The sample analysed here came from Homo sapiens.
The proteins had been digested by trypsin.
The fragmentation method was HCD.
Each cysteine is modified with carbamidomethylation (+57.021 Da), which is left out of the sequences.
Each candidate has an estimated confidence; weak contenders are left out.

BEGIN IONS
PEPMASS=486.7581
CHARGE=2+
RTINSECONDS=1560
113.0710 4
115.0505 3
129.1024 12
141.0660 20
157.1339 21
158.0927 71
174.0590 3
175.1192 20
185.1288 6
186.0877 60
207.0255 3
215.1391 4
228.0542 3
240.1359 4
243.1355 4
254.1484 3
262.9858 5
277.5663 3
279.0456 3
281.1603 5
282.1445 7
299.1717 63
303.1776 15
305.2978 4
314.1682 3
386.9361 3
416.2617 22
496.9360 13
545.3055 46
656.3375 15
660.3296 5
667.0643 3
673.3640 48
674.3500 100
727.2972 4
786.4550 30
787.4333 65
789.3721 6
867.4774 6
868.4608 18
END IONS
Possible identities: {"NAIQ[Deamidated]EIQR": "secure"}
Monoisotopic mass: 971.5036 Da; Mass error: -2.0 ppm; Explained intensity: 72%; Bonds covered: 6 of 7; Source protein: Cullin-3 (CUL3, Q13618); Position in protein: 39-46; Observed mass: 971.502 Da; Order taken from the database: N1-A2
Marked peaks: 674.35: y5, 158.09: a2, 787.43: y6, 299.17: b3, 186.09: b2, 545.31: y4, 416.26: y3, 157.13: int(AI-CO), 175.12: y1, 303.18: y2, 656.34: y5-H2O, 282.14: b3-NH3, 185.13: int(AI), 281.16: b3-H2O, 215.14: int(IQ[Deamidated]-CO), 243.14: int(IQ[Deamidated])